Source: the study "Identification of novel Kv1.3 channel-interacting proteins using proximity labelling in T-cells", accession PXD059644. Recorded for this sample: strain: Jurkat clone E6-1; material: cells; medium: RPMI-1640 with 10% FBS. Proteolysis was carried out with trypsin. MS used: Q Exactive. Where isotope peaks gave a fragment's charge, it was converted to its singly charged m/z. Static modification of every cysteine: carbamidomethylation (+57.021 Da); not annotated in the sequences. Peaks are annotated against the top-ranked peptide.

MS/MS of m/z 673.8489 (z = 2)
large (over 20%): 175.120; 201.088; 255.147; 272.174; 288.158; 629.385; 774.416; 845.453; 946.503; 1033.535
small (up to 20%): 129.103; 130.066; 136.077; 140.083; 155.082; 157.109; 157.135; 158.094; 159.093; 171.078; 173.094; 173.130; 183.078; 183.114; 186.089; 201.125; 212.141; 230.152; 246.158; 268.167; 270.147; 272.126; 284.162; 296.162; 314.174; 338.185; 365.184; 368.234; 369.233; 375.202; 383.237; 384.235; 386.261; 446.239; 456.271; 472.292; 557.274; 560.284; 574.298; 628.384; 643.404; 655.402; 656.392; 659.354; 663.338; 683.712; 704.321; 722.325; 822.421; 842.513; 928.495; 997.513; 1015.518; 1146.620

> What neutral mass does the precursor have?
1345.683 Da, from (m/z − 1.00728) × 2.

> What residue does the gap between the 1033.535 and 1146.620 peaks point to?
With a residue mass of 113.084, leucine or isoleucine (L/I) matches the gap of 113.085.

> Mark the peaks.
175.120 -> y1+; 375.202 -> y3+; 446.239 -> y4+; 574.298 -> y5+; 774.416 -> y7+; 845.453 -> y8+; 946.503 -> y9+; 1033.535 -> y10+; 1146.620 -> y11+; 201.088 -> b2+; 314.174 -> b3+; 157.109 -> y1-H2O+; 158.094 -> y1-NH3+; 557.274 -> y5-NH3+; 928.495 -> y9-H2O+; 1015.518 -> y10-H2O+; 183.078 -> b2-H2O+; 296.162 -> b3-H2O+; 173.094 -> a2+; 272.126 -> internal AAE

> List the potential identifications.
EALSTATVQAAER, high

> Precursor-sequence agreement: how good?
Compared with the calculated m/z (673.8492), the error amounts to -0.4 ppm.

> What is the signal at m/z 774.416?
The peak at m/z 774.416 is y7+: the last 7 residues (TVQAAER), charge 1+.

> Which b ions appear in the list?
b2 and b3.